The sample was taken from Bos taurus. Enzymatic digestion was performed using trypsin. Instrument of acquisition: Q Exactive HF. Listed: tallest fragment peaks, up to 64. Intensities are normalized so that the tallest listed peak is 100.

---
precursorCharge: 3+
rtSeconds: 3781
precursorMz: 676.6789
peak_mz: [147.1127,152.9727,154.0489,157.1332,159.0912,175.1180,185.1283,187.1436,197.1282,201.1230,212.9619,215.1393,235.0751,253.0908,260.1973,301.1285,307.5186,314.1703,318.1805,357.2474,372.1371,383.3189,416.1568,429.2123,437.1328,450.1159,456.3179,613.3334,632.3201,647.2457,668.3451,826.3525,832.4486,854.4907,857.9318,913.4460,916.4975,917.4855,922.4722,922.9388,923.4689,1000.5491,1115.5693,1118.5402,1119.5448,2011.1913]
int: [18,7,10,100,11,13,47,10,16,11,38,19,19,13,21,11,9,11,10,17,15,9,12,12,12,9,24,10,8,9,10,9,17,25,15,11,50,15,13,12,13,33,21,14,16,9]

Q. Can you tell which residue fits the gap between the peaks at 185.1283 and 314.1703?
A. The peaks are 129.0420 apart, matching glutamate (E) with residue mass 129.0426.

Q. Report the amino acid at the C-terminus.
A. It is lysine (K).

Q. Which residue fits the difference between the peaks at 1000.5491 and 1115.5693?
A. That is a gap of 115.0202, so it matches aspartate (D) (residue mass 115.0269).

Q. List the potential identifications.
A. AIELWYHDPAC[Propionamide]TTPVLK (confidence 0.99)

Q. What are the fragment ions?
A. a2 (157.1332), b2 (185.1283), y9 (1000.5491), y4 (456.3179), y10 (1115.5693), y2 (260.1973), y1 (147.1127), PV internal (197.1282), y14++ (857.9318), HD internal (253.0908), YHD internal (416.1568), ELW internal (429.2123), imm(W) (159.0912), b3 (314.1703), YH internal (301.1285), b7 (913.4460), b5 (613.3334)

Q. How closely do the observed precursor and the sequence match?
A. The theoretical value, m/z 676.6802, yields a relative error of -1.9 ppm.

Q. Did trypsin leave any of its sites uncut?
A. Missed cleavages: none.

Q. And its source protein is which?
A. Exportin 7 (XPO7, A0A3Q1MPR1), residues 767 to 783.